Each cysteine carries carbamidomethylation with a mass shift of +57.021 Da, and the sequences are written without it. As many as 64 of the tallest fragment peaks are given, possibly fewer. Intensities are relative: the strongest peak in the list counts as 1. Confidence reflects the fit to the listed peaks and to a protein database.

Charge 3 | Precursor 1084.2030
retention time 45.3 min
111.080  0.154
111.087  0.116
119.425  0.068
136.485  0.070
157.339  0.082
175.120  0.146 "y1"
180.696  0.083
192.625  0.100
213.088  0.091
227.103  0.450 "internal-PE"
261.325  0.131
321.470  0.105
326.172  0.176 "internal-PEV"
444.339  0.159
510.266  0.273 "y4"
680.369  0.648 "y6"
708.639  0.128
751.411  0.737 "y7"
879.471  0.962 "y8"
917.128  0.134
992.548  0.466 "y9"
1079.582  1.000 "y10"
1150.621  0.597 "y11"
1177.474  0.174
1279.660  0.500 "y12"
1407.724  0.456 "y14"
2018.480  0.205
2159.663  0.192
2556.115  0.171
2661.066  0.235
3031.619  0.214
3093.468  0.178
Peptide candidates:
#1 [+42.0106]-VEGQLGCKPEVTIECTGAEASIQAGIYATR, 85%
#2 another sequence or form, 15%
Chemical formula: C137H224N38O49S2
Monoisotopic mass: 3249.5646 Da
Mass error: +6.9 ppm
Bond coverage: 10 of 29
From protein: Sorbitol dehydrogenase (SORD, Q00796)
Neutral mass: 3249.587 Da

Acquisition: Origin (species): Homo sapiens. Proteolytic enzyme: trypsin. How were the ions fragmented? By HCD.